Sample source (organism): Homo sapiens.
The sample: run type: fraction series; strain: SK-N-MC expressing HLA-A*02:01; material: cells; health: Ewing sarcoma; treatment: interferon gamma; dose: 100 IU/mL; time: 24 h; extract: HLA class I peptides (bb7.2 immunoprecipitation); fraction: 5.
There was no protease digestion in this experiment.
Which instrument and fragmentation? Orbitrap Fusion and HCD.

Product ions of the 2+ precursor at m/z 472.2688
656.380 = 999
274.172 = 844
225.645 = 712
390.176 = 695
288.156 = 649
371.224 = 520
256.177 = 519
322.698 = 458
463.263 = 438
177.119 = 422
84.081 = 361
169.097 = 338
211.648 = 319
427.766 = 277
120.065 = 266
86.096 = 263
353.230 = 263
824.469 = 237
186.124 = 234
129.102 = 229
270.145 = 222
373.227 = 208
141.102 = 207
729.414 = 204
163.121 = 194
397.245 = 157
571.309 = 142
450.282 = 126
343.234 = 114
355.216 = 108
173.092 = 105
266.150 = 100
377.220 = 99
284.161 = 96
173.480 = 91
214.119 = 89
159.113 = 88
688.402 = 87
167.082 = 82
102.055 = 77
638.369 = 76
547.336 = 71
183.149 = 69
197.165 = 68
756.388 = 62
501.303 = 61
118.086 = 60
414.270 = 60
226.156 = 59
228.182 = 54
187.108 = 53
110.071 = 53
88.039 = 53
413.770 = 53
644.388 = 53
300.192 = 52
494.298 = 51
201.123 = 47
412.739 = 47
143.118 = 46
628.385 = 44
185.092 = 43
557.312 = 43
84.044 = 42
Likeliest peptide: KMLPSVPAT
ID confidence: 99%
Alternative assignments: nothing close
Mods: none
Molecular formula: C42H74N10O12S
Mass error: +2.3 ppm
Explained intensity: 37%
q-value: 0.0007
Organism: Homo sapiens
Precursor neutral mass: 942.523 Da
Peak labels:
* 84.081 = immonium K-NH3
* 86.096 = immonium L/I
* 102.055 = y1-H2O
* 120.065 = y1
* 173.092 = y2-H2O
* 266.150 = internal PSV-H2O
* 270.145 = y3-H2O
* 284.161 = internal PSV
* 288.156 = y3
* 355.216 = b3-H2O
* 373.227 = b3
* 377.220 = b7^2
* 397.245 = internal LPSV
* 412.739 = b8^2
* 463.263 = parent-H2O^2
* 557.312 = b5
* 571.309 = y6
* 628.385 = a6
* 638.369 = b6-H2O
* 656.380 = b6
* 824.469 = b8
Likely also present: NVDISAPKV/2 at m/z 471.77, with y1 118.086, b2 214.119, y3 343.234, y4 414.270, y5 501.303, y7 729.414